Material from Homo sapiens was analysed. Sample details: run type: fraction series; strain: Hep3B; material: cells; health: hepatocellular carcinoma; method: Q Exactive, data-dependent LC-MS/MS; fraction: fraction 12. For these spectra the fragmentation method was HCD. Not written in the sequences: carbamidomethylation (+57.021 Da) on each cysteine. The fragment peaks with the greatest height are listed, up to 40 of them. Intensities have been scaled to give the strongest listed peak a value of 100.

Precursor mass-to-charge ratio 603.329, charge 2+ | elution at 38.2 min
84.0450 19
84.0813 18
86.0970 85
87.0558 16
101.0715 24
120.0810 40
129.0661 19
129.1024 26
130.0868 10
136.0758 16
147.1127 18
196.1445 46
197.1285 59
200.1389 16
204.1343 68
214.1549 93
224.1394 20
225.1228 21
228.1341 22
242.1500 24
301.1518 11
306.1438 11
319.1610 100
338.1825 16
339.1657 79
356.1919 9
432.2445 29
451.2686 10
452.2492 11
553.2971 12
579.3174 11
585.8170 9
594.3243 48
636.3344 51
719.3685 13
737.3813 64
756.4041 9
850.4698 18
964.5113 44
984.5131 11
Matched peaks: 84.0450 Q-17 immonium, 84.0813 K-17 immonium, 86.0970 L/I immonium, 87.0558 N immonium, 101.0715 a1, 120.0810 F immonium, 129.1024 y1-18, 130.0868 y1-17, 147.1127 y1, 200.1389 int IN-28, 204.1343 y2, 214.1549 a2, 224.1394 b2-18, 225.1228 b2-17, 228.1341 int IN, 242.1500 b2, 301.1518 y3-18, 306.1438 int TGF, 319.1610 y3, 338.1825 b3-18, 339.1657 b3-17, 356.1919 b3, 432.2445 y4, 451.2686 b4-18, 452.2492 b4-17, 553.2971 b5-17, 579.3174 y5, 594.3243 parent-18^2, 636.3344 y6, 719.3685 y7-18, 737.3813 y7, 756.4041 b7-18, 850.4698 y8, 964.5113 y9, 984.5131 b9-18
Top candidate: QINLTGFLN[Deamidated]GK (0.99)
Formula: C54H88N14O17
Source protein: Serine/arginine repetitive matrix protein 1 (SRRM1, Q8IYB3)
Protein positions: 86-96
Taxon: Homo sapiens
Observed mass: 1204.643 Da
Order not fixed by the main ion series: Q1-I2